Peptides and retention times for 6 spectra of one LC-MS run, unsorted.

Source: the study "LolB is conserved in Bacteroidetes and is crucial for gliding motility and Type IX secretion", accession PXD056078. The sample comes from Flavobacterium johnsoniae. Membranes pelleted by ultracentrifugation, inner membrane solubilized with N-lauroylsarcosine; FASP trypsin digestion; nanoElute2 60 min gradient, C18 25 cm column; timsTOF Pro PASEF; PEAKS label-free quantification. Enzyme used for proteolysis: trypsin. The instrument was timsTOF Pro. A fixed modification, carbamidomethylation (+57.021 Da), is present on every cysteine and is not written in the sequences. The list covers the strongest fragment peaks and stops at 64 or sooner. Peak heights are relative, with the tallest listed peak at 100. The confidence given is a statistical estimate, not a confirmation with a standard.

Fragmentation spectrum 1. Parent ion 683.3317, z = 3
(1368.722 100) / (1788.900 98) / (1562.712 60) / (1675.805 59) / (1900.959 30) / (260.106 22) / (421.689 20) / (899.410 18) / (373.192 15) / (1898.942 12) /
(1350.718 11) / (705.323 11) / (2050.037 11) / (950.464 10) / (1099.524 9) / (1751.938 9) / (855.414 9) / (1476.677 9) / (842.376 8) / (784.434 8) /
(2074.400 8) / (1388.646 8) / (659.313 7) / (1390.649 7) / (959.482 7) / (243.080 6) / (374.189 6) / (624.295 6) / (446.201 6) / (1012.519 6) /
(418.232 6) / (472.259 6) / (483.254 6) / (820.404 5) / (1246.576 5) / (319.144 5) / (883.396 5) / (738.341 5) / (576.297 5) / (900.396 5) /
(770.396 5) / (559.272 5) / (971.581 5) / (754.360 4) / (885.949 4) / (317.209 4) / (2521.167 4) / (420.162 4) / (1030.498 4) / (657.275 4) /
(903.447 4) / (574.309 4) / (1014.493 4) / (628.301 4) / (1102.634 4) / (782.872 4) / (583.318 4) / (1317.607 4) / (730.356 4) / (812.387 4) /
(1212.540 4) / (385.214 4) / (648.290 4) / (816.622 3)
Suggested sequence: MQLLSSAAFSLGHGGNDSQK
How sure: very high
Fragment assignments:
b2-NH3	243.08
b2	260.11
b3	373.19
y8++	421.69
y17+++	559.27
y6	648.29
y13++	659.31
y7	705.32
y15++	738.34
y8	842.38
y18-H2O++	885.95
y9	899.41
y19-NH3++	950.46
y11	1099.52
y12	1246.58
y13	1317.61
y14	1388.65
y16	1562.71
y17	1675.81
y18	1788.90
y19-H2O	1898.94
Elution time: 39.2 minutes

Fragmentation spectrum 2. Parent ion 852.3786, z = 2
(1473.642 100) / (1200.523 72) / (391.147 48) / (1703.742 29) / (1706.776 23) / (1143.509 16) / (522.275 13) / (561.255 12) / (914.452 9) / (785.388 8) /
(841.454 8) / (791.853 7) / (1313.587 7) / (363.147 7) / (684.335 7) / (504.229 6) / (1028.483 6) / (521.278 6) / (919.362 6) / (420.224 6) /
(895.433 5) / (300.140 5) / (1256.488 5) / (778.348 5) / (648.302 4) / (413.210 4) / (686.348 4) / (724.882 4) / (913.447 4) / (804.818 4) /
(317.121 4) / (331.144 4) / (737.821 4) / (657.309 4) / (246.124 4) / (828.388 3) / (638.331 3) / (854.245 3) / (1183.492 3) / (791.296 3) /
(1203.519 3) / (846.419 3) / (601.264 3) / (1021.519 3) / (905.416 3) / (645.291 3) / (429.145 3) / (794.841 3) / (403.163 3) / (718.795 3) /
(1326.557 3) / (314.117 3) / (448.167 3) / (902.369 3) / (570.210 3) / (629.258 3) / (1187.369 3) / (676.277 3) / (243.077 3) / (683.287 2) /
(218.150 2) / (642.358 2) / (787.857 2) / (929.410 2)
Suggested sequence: MVCIGDDQTYTAMAK
How sure: very high
Fragment assignments:
y2	218.15
internal-CIG	331.14
a3	363.15
b3	391.15
y4	420.22
b4	504.23
y5	521.28
b5	561.26
y12-H2O++	648.30
y12++	657.31
b6	676.28
y6	684.34
y14-NH3++	778.35
y7	785.39
b7	791.30
y8-H2O	895.43
y8	913.45
b8	919.36
y9	1028.48
y10	1143.51
b10	1183.49
y11	1200.52
y12	1313.59
y13	1473.64
precursor	1703.74
Elution time: 32.2 minutes

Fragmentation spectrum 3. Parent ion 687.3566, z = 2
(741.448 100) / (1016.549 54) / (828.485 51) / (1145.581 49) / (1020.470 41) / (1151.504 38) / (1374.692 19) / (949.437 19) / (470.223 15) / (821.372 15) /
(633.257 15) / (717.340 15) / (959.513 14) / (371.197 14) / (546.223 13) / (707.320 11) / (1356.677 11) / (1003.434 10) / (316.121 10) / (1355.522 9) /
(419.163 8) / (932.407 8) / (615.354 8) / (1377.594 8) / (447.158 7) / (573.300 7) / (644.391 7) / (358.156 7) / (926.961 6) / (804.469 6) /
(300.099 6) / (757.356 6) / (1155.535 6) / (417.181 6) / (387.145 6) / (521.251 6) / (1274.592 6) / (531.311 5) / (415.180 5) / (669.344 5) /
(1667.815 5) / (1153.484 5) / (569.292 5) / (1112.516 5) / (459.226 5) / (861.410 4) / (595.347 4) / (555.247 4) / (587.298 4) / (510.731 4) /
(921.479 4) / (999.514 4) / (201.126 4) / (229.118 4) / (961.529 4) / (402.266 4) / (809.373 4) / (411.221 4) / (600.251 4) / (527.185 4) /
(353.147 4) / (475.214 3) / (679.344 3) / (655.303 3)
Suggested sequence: VEEGMSPIEAAIK
How sure: very high
Fragment assignments:
a2	201.13
b2	229.12
b3	358.16
y4	402.27
internal-PIEA	411.22
b4	415.18
y5	531.31
b5	546.22
y11++	573.30
internal-PIEAAI	595.35
b6	633.26
y6	644.39
y7	741.45
y8	828.49
y9	959.51
y10-NH3	999.51
y10	1016.55
y11	1145.58
Elution time: 35.4 minutes

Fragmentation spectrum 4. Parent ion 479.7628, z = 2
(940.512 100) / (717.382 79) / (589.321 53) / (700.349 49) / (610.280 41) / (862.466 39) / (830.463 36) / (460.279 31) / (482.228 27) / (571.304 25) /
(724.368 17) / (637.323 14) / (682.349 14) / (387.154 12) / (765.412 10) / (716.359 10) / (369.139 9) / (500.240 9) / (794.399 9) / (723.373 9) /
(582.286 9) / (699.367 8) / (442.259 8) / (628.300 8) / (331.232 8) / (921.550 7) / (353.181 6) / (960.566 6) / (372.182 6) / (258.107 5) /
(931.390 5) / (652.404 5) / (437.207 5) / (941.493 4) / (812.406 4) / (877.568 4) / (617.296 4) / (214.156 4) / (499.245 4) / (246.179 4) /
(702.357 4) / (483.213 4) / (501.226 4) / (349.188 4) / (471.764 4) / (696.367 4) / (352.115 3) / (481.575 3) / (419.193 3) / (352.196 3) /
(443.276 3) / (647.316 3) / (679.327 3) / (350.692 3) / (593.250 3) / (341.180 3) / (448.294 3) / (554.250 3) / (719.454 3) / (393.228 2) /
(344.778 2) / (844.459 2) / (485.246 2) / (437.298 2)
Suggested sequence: QLQEELAK
How sure: very high
Fragment assignments:
a2	214.16
internal-QE	258.11
y3	331.23
b3-H2O	352.20
b3-NH3	353.18
internal-QEE-H2O	369.14
internal-QEE	387.15
y4-H2O	442.26
y4	460.28
b4-NH3	482.23
b4	499.25
internal-LQEE	500.24
y5-H2O	571.30
y5	589.32
b5-H2O	610.28
b5	628.30
y6-H2O	699.37
y6-NH3	700.35
y6	717.38
b6-H2O	723.37
b7-H2O	794.40
b7	812.41
y7	830.46
Elution time: 17.8 minutes

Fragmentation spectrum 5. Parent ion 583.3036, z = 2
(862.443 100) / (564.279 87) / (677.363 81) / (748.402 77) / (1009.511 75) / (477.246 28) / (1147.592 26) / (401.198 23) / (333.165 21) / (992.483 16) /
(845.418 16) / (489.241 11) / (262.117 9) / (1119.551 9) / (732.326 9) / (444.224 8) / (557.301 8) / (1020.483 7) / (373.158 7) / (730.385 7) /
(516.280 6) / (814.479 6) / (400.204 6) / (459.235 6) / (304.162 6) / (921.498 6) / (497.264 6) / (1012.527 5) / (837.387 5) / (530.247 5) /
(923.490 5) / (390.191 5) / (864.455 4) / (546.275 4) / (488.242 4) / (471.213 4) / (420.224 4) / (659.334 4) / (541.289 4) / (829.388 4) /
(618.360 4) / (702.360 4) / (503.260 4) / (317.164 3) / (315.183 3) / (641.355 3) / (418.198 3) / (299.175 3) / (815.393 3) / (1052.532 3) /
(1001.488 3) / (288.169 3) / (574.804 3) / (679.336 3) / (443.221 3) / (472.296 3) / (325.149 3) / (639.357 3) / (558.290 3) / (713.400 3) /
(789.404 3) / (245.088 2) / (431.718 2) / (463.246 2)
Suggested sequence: GVFNAISGSWK
How sure: very high
Fragment assignments:
internal-FN	262.12
b3	304.16
y2-H2O	315.18
y3	420.22
y4-H2O	459.24
y4	477.25
b5	489.24
y5	564.28
y6	677.36
y7-H2O	730.39
y7	748.40
y8-NH3	845.42
y8	862.44
y9-NH3	992.48
b10-H2O	1001.49
y9	1009.51
Elution time: 39.6 minutes

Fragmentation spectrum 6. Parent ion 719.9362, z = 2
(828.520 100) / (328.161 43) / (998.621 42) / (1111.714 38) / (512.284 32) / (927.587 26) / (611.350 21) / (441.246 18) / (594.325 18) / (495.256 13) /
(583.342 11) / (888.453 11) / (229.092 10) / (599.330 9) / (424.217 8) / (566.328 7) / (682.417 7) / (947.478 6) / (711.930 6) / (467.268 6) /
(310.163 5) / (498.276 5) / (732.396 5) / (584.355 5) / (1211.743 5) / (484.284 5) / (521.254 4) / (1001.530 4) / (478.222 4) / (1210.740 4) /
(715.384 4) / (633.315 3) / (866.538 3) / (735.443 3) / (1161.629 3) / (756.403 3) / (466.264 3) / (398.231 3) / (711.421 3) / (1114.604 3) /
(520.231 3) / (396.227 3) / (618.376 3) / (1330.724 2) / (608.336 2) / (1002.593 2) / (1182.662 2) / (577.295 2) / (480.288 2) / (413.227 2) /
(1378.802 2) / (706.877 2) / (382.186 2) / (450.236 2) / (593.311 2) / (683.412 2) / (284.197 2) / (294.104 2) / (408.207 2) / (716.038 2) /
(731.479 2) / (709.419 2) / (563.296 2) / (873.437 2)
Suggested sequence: NNVLAVPISSVVVK
How sure: very high
Fragment assignments:
b2	229.09
internal-VLA	284.20
b3	328.16
b4-NH3	424.22
b4	441.25
a5	484.28
b5-NH3	495.26
b5	512.28
internal-PISSVV	583.34
b6-NH3	594.33
b6	611.35
y6	618.38
precursor-NH3++	711.42
y7	731.48
y8	828.52
y9	927.59
y10	998.62
y11	1111.71
Elution time: 44.6 minutes